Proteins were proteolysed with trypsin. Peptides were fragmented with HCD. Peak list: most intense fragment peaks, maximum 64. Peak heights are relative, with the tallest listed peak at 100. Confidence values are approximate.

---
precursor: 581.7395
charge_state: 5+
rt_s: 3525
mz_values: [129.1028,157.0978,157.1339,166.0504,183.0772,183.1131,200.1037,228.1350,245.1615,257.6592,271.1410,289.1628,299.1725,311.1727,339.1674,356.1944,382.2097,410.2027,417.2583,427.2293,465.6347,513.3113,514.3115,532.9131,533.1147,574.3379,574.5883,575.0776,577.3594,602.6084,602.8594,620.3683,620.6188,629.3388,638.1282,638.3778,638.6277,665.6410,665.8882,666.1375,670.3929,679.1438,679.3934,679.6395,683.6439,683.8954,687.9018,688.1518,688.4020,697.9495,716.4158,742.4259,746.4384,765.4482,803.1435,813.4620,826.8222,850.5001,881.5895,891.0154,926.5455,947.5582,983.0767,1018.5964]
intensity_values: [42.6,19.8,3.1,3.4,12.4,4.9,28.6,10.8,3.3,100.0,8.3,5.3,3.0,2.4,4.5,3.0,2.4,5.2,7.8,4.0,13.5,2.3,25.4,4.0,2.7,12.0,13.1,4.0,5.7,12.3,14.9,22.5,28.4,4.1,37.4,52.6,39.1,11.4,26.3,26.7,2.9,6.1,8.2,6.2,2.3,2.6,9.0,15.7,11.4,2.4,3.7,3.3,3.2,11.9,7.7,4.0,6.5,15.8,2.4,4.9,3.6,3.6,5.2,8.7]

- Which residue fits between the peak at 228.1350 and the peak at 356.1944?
  The distance between the peaks is 128.0594, which fits the residue mass of glutamine (Q), 128.0586.

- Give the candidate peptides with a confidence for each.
  GVAQAALGNLEKATADLKKVLAIDPKNR (near certain)

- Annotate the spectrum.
  a2+ = 129.1028, b2+ = 157.0978, b3+ = 228.1350, y4++ = 257.6592, internal-AQA = 271.1410, y2+ = 289.1628, internal-VAQ = 299.1725, b4-NH3+ = 339.1674, b4+ = 356.1944, b5-NH3+ = 410.2027, y3+ = 417.2583, b5+ = 427.2293, y12+++ = 465.6347, y9++ = 513.3113, y4+ = 514.3115, y10++ = 577.3594, y5+ = 629.3388, y12++ = 697.9495, y6+ = 742.4259, y20+++ = 746.4384, y21+++ = 765.4482, y22+++ = 803.1435, y7+ = 813.4620, y23+++ = 826.8222, y24+++ = 850.5001, y8+ = 926.5455

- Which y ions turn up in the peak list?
  y2, y3, y4, y5, y6, y7, y8, y9, y10, y12, y20, y21, y22, y23 and y24.

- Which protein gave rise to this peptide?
  FK506-binding protein-like (FKBPL, Q9UIM3), residues 293 to 320.

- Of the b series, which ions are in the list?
  b2, b3, b4 and b5.

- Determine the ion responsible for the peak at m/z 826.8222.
  Peak at m/z 826.8222, assigned y23+++: the last 23 residues (ALGNLEKATADLKKVLAIDPKNR), charge 3+.